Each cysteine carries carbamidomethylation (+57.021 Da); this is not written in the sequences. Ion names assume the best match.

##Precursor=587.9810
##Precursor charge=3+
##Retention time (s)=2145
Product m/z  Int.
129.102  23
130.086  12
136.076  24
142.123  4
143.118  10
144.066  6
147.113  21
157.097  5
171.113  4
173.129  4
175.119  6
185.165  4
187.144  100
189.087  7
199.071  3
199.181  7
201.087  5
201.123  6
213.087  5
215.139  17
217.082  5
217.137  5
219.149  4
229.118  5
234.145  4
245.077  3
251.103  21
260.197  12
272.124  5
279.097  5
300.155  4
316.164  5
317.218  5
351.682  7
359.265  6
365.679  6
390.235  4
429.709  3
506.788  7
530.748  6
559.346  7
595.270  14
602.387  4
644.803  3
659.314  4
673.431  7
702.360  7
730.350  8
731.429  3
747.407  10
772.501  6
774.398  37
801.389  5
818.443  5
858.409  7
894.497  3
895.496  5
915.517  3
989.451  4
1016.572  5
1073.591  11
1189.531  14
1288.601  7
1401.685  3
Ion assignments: y1+ (147.113); y2+ (260.197); y3+ (359.265); y5+ (559.346); y7+ (747.407); y8+ (818.443); y14++ (774.398); b2+ (215.139); y1-H2O+ (129.102); y1-NH3+ (130.086); a2+ (187.144); internal AEV (300.155); internal PEREF (659.314); internal PEREFA (730.350)
Top hit: TLPEREFAAGMAEVIK
Assignment confidence: 0.90
Monoisotopic mass: 1760.9131 Da; Backbone bonds with an ion: 7 of 15; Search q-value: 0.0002; Source protein: 3-dehydroquinate synthase (aroB, B6EM44); Location: 173-188; Order taken from the database: T1-L2, P3-A8, G10-M11, A12-E13

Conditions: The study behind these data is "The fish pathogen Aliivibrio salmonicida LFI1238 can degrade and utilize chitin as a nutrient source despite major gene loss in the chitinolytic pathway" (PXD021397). The biological material was derived from Aliivibrio salmonicida LFI1238. Sample conditions: strain: LFI1238; medium: minimal medium with 1% beta-chitin as sole carbon source; time: mid-exponential phase. Digestion protease: trypsin. Note that the data were acquired on Q Exactive with HCD fragmentation.